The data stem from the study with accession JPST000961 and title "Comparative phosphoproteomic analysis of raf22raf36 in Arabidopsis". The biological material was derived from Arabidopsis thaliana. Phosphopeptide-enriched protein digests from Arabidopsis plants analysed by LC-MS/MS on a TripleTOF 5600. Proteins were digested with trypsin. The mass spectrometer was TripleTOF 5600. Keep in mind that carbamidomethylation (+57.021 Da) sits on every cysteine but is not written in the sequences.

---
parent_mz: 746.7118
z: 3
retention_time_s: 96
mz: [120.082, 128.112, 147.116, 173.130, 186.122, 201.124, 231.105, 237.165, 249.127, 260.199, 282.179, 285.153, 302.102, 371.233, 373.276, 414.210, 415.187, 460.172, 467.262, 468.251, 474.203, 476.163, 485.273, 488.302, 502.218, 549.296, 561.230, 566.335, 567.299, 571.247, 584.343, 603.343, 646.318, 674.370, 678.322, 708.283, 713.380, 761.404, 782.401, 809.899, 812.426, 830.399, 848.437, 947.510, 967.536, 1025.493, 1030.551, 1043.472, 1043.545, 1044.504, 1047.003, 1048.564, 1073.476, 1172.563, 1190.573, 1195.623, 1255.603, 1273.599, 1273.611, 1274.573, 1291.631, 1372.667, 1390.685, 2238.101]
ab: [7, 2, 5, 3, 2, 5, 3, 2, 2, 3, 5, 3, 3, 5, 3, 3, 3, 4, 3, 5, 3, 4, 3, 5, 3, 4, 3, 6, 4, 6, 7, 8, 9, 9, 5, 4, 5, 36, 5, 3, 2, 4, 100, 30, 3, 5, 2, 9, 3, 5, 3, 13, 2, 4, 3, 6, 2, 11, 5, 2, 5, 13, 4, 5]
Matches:
1) VTVANVESGGEFTVSSADDILK - 99%
Mods: none; Molecular formula: C96H156N24O37; Calculated mass: 2237.1063 Da; Mass error: +3.2 ppm; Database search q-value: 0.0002; Observed mass: 2237.114 Da; Residues the ladder does not order: V1-T2, V3-A4, S8-E11, L21-K22
Peak labels: y8 at 848.437, y7 at 761.404, y9 at 947.510, b14-18 at 1372.667, y10 at 1048.564, y6 at 674.370, y5 at 603.343, imm F at 120.082, b6 at 584.343, b6-18 at 566.335, y11 at 1195.623, b2 at 201.124, b4 at 371.233, b3-18 at 282.179, b11-18 at 1025.493, b5-17 at 468.251, b8-18 at 782.401, y4 at 488.302, b7 at 713.380, b13 at 1291.631, b13-18 at 1273.611, b12-18 at 1172.563, b14 at 1390.685, y2 at 260.199, internal-ADD at 302.102, b12 at 1190.573, y3 at 373.276, b5-18 at 467.262, b5 at 485.273, a2 at 173.130, internal-ADDI at 415.187, y10-18 at 1030.551, b13-17 at 1274.573